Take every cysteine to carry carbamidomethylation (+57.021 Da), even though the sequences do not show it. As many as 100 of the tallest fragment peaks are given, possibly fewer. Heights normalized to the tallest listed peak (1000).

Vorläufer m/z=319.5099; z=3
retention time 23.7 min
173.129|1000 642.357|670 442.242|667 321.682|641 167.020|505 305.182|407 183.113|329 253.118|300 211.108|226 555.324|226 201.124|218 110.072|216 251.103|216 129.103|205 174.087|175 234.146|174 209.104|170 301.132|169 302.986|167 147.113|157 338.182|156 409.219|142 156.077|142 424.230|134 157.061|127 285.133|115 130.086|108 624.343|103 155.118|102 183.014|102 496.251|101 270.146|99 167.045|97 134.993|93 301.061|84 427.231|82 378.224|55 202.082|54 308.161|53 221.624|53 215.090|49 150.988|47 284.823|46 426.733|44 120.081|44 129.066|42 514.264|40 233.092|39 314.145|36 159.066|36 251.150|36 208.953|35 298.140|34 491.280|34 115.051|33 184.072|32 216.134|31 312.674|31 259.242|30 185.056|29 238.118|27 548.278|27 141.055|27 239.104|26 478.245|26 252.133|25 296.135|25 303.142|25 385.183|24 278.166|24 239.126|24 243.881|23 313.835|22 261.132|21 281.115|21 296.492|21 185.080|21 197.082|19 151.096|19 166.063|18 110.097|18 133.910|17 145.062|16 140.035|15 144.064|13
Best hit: NSLSLHASK (high, 99%)
Calculated monoisotopic mass: 955.5087 Da | Explained intensity: 45% | Protein's organism: Homo sapiens | Neutral mass: 955.508 Da
Fragment ions: 147.113: y1, 234.146: y2, 305.182: y3, 442.242: y4, 221.624: y4++, 555.324: y5, 278.166: y5++, 642.357: y6, 321.682: y6++, 378.224: y7++, 202.082: b2, 129.103: y1-H2O, 130.086: y1-NH3, 216.134: y2-H2O, 424.230: y4-H2O, 624.343: y6-H2O, 312.674: y6-H2O++, 184.072: b2-H2O, 185.056: b2-NH3, 298.140: b3-NH3, 174.087: a2, 313.835: precursor-NH3+++, 296.135: internal HAS, 338.182: internal SLH, 409.219: internal SLHA, 110.072: imm. H

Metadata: Species of origin: Homo sapiens. Dissociation method: HCD.